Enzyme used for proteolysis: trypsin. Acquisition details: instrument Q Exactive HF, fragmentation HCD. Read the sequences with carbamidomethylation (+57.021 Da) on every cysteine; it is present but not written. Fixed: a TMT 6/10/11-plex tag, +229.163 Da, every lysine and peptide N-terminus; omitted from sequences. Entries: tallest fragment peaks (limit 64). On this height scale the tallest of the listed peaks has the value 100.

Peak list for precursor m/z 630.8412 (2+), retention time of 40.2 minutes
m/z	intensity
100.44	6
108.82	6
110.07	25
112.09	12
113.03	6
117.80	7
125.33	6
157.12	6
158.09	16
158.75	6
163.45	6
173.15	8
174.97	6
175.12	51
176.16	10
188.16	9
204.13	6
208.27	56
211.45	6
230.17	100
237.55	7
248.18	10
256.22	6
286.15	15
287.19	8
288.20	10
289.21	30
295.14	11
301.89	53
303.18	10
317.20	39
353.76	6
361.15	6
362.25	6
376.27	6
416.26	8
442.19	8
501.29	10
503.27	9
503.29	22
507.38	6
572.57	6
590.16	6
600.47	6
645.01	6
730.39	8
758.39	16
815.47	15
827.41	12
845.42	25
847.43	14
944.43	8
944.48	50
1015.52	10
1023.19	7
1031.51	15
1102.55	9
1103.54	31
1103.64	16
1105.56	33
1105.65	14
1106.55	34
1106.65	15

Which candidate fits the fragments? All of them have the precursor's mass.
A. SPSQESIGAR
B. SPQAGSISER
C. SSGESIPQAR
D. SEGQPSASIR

Selected: A, SPSQESIGAR. Ion matches (b and y): 11 for A, 4 for B, 4 for C and 5 for D.

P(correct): 0.99
Matched peaks: intact tag (230.17) | y_1 (175.12) | y_9 (944.48) | b_1 (317.20) | a_1 (289.21) | b_6 (845.42) | y_5 (503.29) | b_5 (758.39) | y_1-NH3 (158.09) | y_3-NH3 (286.15) | y_8 (847.43) | imm. R-NH3 (112.09) | b_6-H2O (827.41) | y_3 (303.18) | b_8 (1015.52) | b_3 (501.29) | a_5 (730.39) | y_4 (416.26) | PSQE internal (442.19)